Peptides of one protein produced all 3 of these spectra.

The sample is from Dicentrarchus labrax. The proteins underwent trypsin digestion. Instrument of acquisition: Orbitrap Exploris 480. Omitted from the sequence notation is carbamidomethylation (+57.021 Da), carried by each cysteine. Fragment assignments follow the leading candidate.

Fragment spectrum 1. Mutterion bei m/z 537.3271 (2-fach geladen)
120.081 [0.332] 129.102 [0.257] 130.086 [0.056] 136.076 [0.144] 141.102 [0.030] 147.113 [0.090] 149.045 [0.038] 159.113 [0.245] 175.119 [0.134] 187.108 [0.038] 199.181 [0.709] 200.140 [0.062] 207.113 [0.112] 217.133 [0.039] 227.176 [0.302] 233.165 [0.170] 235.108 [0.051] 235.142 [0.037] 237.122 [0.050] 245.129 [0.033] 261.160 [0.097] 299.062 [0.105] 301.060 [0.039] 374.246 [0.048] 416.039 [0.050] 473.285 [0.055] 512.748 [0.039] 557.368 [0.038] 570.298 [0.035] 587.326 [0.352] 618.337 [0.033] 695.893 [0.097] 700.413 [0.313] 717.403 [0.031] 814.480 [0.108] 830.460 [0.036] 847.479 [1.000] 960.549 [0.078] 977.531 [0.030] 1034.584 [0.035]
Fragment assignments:
* 175.12 = y1 +R
* 473.29 = y4 +NAL
* 587.33 = y5 +N
* 700.41 = y6 +L
* 847.48 = y7 +F
* 227.18 = b2 +LI
* 374.25 = b3 +F
* 570.30 = y5-NH3
* 830.46 = y7-NH3
* 199.18 = a2
* 233.17 = internal IF-CO
* 261.16 = internal IF
* 120.08 = imm. F
Best match: LIFLNNALR [99%]

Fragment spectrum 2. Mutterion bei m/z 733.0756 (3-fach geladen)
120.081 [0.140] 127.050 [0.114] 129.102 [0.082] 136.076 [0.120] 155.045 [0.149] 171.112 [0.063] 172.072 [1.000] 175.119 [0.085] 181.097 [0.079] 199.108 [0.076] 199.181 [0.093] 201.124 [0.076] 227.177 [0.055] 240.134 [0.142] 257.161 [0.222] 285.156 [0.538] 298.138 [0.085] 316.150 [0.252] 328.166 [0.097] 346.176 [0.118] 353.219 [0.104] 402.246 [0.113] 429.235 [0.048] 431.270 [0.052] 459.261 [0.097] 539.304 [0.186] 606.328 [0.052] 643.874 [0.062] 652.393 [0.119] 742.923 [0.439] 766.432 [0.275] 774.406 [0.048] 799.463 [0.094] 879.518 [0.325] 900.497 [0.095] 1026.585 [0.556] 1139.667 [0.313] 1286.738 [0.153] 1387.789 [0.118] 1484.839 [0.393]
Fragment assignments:
* 175.12 = y1 +R
* 402.25 = y3 +NL
* 539.30 = y4 +H
* 652.39 = y5 +L
* 766.43 = y6 +N
* 879.52 = y7 +L
* 1026.59 = y8 +F
* 1139.67 = y9 +L
* 1286.74 = y10 +F
* 643.87 = y10^2
* 1387.79 = y11 +T
* 1484.84 = y12 +P
* 742.92 = y12^2
* 799.46 = y13^2 +L
* 900.50 = y15^2 +SD
* 172.07 = b2 +GN
* 285.16 = b3 +I
* 155.05 = b2-NH3
* 257.16 = a3
* 171.11 = internal PT-CO
* 181.10 = internal PT-H2O
* 199.11 = internal PT
* 199.18 = internal II-CO
* 201.12 = internal IS
* 227.18 = internal II
* 298.14 = internal ISD-H2O
* 316.15 = internal ISD
* 328.17 = internal PTF-H2O
* 346.18 = internal PTF
* 429.24 = internal IISD
* 459.26 = internal LPTF
* 606.33 = internal PTFLF
* 120.08 = imm. F
Best match: GNIISDLPTFLFLNLHNLR [99%]

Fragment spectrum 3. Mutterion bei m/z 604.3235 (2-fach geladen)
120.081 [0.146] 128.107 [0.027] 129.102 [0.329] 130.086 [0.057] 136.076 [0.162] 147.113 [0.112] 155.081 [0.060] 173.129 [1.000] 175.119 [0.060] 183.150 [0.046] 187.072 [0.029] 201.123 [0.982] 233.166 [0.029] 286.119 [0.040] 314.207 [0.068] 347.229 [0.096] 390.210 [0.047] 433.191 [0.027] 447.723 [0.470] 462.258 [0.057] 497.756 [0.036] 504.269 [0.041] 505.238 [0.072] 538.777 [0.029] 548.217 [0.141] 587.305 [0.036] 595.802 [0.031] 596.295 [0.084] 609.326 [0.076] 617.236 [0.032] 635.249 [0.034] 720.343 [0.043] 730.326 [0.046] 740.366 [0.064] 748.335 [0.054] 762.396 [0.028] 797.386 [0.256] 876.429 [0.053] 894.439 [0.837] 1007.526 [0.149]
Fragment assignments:
* 147.11 = y1 +K
* 347.23 = y3 +SL
* 462.26 = y4 +D
* 609.33 = y5 +F
* 740.37 = y6 +M
* 797.39 = y7 +G
* 894.44 = y8 +P
* 447.72 = y8^2
* 1007.53 = y9 +L
* 504.27 = y9^2
* 201.12 = b2 +TV
* 314.21 = b3 +L
* 129.10 = y1-H2O
* 130.09 = y1-NH3
* 876.43 = y8-H2O
* 173.13 = a2
* 155.08 = internal PG
* 433.19 = internal PGMF
* 548.22 = internal PGMFD
* 635.25 = internal PGMFDS
* 120.08 = imm. F
Best match: TVLPGMFDSLK [99%]

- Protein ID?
  LRRCT domain-containing protein (A0A8P4KES8).

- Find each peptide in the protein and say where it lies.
  LIFLNNALR (84-92), TVLPGMFDSLK (142-152), GNIISDLPTFLFLNLHNLR (161-179).

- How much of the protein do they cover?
  39 of its 494 residues (8%).